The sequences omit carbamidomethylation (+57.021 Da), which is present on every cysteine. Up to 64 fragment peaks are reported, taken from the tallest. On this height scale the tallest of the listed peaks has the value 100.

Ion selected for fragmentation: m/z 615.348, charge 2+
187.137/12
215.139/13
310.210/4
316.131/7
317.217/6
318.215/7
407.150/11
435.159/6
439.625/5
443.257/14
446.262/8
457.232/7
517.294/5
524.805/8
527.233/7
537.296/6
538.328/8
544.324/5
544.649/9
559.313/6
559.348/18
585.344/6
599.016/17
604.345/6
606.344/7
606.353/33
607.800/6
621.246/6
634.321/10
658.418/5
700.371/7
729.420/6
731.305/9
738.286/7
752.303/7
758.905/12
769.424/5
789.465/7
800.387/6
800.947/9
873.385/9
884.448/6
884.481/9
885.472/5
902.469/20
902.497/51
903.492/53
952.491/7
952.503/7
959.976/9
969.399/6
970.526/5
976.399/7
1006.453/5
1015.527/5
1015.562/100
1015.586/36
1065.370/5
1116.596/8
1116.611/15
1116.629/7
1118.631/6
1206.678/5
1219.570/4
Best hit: ITIDEVIEGIK - confident
PTMs: none
Chemical formula: C55H96N12O19
Cleavages seen: 9 of 10
Protein: Branched-chain-amino-acid transaminase (NEF87_001447, A0ABY6HQJ4)
Position in protein: 279-289
Measured neutral mass: 1228.681 Da
Explained peaks:
215.139 → b2
310.210 → b3-H2O
317.217 → y3
443.257 → b4
446.262 → y4
457.232 → IDEV internal
559.348 → y5
606.344 → p-H2O++
658.418 → y6
884.481 → y8-H2O
885.472 → y8-NH3
902.469 → y8
952.503 → b9-H2O
970.526 → b9
1015.562 → y9
1116.611 → y10

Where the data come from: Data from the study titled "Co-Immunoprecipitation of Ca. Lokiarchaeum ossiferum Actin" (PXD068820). Sample organism: Candidatus Lokiarchaeum ossiferum. The sample: material: formaldehyde-crosslinked cell lysate; treatment: IgG beads (control); extract: immunoprecipitation, on-bead digest. Enzymatic digestion was performed using trypsin. Analysis was carried out on timsTOF HT.